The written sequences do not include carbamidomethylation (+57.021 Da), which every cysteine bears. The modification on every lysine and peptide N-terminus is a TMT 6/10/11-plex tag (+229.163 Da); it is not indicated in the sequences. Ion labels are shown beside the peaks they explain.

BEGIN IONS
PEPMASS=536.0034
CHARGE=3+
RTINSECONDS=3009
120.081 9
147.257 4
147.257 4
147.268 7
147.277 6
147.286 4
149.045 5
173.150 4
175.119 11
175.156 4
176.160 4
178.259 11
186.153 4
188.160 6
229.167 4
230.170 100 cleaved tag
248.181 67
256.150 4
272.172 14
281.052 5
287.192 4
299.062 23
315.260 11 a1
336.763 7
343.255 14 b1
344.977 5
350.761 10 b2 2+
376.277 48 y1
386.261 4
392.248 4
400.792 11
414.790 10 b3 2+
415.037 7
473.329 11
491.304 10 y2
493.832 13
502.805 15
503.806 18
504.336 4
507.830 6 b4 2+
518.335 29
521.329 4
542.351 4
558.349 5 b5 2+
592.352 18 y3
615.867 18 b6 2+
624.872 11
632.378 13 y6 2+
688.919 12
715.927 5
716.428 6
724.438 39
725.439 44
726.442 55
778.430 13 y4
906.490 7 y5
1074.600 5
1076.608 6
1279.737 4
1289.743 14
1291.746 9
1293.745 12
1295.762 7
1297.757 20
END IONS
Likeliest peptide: LKQWTDK (99%)
Modifications: only the fixed ones
Formula: C66[13C]12H127N14[15N]3O18
Error: +1.6 ppm
Intensity explained: 32%
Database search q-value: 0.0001
From protein: Dynamin-like GTPase OPA1, mitochondrial (Opa1, A0A9J7FY79)
Residues: 788-794
Species: Cricetulus griseus
Residues whose order the peaks leave open: none

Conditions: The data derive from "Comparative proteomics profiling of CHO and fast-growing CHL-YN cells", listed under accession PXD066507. Sample from Cricetulus griseus. Recorded for this sample: tmt channels: CHO-K1-IgG cells, CHL-YN-IgG cells, lung tissue (triplicates); fraction: 24. Proteolytic enzyme: trypsin. Peptides were fragmented with HCD and the spectra were recorded on Orbitrap Fusion Lumos.